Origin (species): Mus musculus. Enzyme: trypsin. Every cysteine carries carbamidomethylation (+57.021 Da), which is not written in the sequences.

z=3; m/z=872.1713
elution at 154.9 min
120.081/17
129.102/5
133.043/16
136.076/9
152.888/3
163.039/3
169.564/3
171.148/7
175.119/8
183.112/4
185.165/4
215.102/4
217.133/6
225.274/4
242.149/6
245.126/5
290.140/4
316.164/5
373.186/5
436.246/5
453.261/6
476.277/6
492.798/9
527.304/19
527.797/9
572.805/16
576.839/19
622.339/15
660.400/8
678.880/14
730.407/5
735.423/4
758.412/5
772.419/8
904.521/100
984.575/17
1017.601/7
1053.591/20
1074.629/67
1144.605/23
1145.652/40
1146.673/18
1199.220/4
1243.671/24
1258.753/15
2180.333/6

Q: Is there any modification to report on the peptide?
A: None.

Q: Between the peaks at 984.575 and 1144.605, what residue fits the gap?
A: Observed 160.030, residue mass 160.031, matched to cysteine (C) with carbamidomethylation.

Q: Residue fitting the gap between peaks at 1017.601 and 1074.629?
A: Taking the difference yields 57.028, in agreement with glycine (G), residue mass 57.021.

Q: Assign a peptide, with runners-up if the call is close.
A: LPYVALDVICVLLAGLPFAILTSR - 0.98

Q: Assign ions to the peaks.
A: imm. F 120.081, imm. C(cam) 133.043, imm. Y 136.076, y1 175.119, internal-DV 215.102, internal-LAG 242.149, y2-NH3 245.126, internal-PFA 316.164, internal-VIC 373.186, y4 476.277, y6 660.400, b7 772.419, y8 904.521, b9 984.575, y9 1017.601, y10 1074.629, b10 1144.605, y11 1145.652, b11 1243.671, y12 1258.753